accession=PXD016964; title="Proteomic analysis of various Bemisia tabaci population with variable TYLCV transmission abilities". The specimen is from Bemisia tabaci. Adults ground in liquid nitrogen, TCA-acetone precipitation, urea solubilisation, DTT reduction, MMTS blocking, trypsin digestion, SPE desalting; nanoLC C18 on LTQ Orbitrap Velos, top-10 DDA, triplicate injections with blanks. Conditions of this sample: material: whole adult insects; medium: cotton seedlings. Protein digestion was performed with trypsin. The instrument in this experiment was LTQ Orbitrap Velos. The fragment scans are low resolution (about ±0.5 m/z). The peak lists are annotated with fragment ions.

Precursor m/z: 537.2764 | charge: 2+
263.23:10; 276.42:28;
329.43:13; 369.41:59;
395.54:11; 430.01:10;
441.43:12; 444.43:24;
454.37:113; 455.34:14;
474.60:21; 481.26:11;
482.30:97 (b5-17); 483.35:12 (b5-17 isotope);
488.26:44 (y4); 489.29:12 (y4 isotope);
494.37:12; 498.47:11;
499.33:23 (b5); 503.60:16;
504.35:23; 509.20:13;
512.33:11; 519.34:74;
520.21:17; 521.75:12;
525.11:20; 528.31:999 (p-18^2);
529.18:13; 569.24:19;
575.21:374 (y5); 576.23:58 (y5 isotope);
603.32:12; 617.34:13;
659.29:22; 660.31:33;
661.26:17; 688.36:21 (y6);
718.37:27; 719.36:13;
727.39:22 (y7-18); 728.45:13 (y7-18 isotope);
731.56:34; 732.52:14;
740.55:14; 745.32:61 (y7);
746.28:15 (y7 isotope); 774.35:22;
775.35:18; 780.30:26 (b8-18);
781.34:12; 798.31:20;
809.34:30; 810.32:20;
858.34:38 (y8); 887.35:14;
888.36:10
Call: QSLGISPDEK 0.99
Formula: C45H76N12O18; Theoretical neutral mass: 1072.5401 Da; Error: -1.7 ppm; Bond coverage: 5 of 9; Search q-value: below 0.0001; Protein match: Heat shock protein 83 (BEMITA_LOCUS7799, A0A7S5HG21); Location: 744-753; Taxon: Bemisia tabaci